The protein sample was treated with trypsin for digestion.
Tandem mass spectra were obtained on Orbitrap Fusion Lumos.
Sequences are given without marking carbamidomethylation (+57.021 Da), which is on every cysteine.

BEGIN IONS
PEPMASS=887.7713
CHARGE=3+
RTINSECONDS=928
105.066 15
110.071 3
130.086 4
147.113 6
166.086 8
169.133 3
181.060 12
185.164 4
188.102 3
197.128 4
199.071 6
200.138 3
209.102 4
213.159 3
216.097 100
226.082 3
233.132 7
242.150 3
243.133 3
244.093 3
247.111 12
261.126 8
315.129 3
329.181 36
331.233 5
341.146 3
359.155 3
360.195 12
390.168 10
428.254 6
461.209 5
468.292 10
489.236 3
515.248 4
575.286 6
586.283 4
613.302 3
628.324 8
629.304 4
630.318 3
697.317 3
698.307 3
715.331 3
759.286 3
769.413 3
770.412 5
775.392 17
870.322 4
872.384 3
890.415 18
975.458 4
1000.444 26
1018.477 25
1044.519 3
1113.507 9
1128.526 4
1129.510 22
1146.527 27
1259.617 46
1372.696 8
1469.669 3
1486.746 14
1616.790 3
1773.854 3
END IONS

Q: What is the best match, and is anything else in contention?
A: SQIVM[Oxidation]LEASAENILQQDFCHAIK
Probability: 0.99

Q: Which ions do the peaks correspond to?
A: 147.113 (y1); 331.233 (y3); 468.292 (y4); 628.324 (y5); 775.392 (y6); 890.415 (y7); 1018.477 (y8); 1146.527 (y9); 1259.617 (y10); 630.318 (y10²⁺); 1372.696 (y11); 1486.746 (y12); 1773.854 (y15); 216.097 (b2); 329.181 (b3); 428.254 (b4); 575.286 (b5); 130.086 (y1-NH3); 1128.526 (y9-H2O); 1129.510 (y9-NH3); 199.071 (b2-NH3); 188.102 (a2); 185.164 (internal IV-CO); 209.102 (internal HA); 213.159 (internal IV); 226.082 (internal EN-H2O); 233.132 (internal M[Oxidation]L-CO); 242.150 (internal QI); 243.133 (internal LE); 244.093 (internal EN); 247.111 (internal VM[Oxidation]); 261.126 (internal M[Oxidation]L); 315.129 (internal AEN); 359.155 (internal EASA); 360.195 (internal IVM[Oxidation]); 390.168 (internal M[Oxidation]LE); 461.209 (internal M[Oxidation]LEA); 489.236 (internal VM[Oxidation]LE); 110.071 (immonium H)